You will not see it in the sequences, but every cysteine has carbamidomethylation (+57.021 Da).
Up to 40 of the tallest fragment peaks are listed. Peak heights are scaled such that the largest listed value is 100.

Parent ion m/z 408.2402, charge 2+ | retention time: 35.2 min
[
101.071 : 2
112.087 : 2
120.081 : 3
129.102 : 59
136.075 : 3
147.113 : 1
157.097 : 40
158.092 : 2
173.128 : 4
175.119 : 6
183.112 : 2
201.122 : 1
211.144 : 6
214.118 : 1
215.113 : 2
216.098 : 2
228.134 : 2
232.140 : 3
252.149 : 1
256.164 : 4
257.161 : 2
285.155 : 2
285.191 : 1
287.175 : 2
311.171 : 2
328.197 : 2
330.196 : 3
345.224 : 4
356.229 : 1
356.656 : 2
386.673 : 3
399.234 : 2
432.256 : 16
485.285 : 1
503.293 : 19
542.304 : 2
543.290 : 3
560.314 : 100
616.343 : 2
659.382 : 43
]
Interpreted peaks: y1 +R = 175.119, y2 +G = 232.140, y3 +L = 345.224, y4 +S = 432.256, y5 +A = 503.293, y5(2+) = 252.149, y6 +G = 560.314, y7 +V = 659.382, y7(2+) = 330.196, b2 +GV = 157.097, b3 +V = 256.164, y1-NH3 = 158.092, y2-NH3 = 215.113, y3-NH3 = 328.197, y5-H2O = 485.285, y6-H2O = 542.304, y6-NH3 = 543.290, a2 = 129.102, precursor-H2O(2+) = 399.234, internal SL-CO = 173.128, internal SL-H2O = 183.112, internal SL = 201.122, internal GAS = 216.098, internal VGA = 228.134, imm. R-NH3 = 112.087
Best match: GVVGASLGR, confident
Modifications: none | Chemical formula: C34H62N12O11 | Share of listed intensity explained: 91% | Bonds covered: 7 of 8

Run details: organism=Marchantia polymorpha. Sample conditions: run type: fraction series; material: thallus with rhizoids; pooled conditions: Tak-1, Tak-2, Mpfer-1, Mpmri-1; extract: strong cation exchange fractionation; fraction: SCX fraction 8. Digestion of the proteins employed trypsin. Spectra from Q Exactive Plus, fragmentation method HCD.